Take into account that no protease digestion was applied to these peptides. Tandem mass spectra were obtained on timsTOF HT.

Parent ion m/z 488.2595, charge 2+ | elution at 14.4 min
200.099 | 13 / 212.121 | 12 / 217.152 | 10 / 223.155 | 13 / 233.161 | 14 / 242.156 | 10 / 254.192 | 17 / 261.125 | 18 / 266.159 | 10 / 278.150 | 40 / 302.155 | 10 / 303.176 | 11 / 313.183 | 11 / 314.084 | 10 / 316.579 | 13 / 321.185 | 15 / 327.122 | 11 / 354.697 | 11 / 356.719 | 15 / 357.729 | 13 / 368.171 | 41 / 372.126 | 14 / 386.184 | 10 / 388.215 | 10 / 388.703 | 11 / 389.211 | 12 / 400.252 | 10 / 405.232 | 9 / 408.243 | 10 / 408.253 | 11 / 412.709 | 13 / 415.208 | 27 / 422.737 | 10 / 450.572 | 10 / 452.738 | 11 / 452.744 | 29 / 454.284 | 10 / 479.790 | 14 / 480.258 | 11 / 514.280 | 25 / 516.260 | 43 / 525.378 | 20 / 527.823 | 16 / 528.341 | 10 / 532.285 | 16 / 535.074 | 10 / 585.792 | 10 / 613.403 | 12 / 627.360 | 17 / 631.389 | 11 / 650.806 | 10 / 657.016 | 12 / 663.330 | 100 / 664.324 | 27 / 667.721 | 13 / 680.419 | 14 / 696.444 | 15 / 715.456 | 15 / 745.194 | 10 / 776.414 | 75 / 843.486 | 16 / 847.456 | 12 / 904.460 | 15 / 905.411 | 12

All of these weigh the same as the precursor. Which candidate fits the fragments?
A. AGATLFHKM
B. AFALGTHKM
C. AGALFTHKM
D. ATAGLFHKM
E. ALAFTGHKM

Result: C, AGALFTHKM. Matched b and y fragment ions: 8 for A, 5 for B, 11 for C, 4 for D and 4 for E.

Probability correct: 0.99
Peak labels: y2 = 278.150 | y3 = 415.208 | y4 = 516.260 | y5 = 663.330 | y6 = 776.414 | y6^2 = 388.703 | y7 = 847.456 | y8 = 904.460 | y8^2 = 452.738 | b3 = 200.099 | b4 = 313.183 | y2-NH3 = 261.125 | int. GALF = 389.211